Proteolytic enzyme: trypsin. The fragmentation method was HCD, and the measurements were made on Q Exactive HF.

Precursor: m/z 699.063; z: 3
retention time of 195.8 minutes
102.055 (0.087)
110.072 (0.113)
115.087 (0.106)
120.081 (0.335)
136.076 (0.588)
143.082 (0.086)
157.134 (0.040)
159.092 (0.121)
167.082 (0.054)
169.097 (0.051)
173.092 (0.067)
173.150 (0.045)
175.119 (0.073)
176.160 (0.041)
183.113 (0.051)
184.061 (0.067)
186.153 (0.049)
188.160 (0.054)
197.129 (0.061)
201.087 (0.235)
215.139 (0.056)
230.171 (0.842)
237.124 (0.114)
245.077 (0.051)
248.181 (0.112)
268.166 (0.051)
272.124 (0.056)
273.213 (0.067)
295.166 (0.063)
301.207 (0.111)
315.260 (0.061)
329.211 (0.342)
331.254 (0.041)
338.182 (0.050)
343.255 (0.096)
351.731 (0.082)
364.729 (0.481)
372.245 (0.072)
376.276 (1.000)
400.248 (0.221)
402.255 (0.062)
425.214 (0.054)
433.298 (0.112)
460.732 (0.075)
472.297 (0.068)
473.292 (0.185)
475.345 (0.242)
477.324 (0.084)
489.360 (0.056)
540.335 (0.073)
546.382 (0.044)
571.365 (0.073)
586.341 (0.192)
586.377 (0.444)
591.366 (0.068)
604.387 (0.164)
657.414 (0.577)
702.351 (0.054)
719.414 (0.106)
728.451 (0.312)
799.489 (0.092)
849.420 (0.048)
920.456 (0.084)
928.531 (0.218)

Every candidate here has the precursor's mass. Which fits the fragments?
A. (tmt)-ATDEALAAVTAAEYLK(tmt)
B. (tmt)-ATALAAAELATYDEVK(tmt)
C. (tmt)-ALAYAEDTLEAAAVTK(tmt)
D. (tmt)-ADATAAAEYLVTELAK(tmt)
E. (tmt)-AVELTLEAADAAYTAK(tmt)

B, (tmt)-ATALAAAELATYDEVK(tmt).

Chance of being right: 99%
Peak annotations: {"102.055": "imm. E", "115.087": "AA-CO internal", "136.076": "imm. Y", "143.082": "AA internal", "173.092": "TA internal", "201.087": "AE internal", "230.171": "intact tag", "245.077": "DE internal", "272.124": "AAE internal", "273.213": "a(1)", "301.207": "b(1)", "376.276": "y(1)", "402.255": "b(2)", "473.292": "b(3)", "475.345": "y(2)", "586.377": "b(4)", "604.387": "y(3)", "657.414": "b(5)", "719.414": "y(4)", "728.451": "b(6)", "799.489": "b(7)", "928.531": "b(8)"}